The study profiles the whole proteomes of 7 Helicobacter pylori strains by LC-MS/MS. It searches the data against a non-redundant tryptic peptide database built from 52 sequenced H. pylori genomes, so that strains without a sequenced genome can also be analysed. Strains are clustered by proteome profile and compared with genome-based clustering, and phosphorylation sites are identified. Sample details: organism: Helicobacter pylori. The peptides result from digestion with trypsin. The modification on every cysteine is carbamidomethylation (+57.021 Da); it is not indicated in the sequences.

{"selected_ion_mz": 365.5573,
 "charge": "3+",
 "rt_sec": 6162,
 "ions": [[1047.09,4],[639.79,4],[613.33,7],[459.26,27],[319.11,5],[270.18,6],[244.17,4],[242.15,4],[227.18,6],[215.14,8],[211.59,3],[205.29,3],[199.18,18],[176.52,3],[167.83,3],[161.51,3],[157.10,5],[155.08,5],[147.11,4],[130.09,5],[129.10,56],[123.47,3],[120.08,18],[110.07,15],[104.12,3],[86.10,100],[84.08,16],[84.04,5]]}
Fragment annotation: 147.11 [y1 +K], 459.26 [y5], 613.33 [y7 +GP], 157.10 [b2 +GV], 270.18 [b3 +L], 130.09 [y1-NH3], 129.10 [a2], 155.08 [internal-GP], 199.18 [internal-LL-CO], 227.18 [internal-LL], 84.08 [imm(K-NH3)], 86.10 [imm(L/I)]
Peptide call: GVLLVGPPGTGK (high)
PTMs: none | Chemical formula: C50H87N13O14 | Calculated monoisotopic mass: 1093.6495 Da | Precursor mass error: +0.5 ppm | Bond coverage: 5 of 11 | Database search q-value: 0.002 | Protein: ATP-dependent zinc metalloprotease FtsH (ftsH, P71408) | Position in protein: 205-216 | Precursor neutral mass: 1093.650 Da | Residues whose order the peaks leave open: G1-V2, L4-V5, G6-P7, P8-G11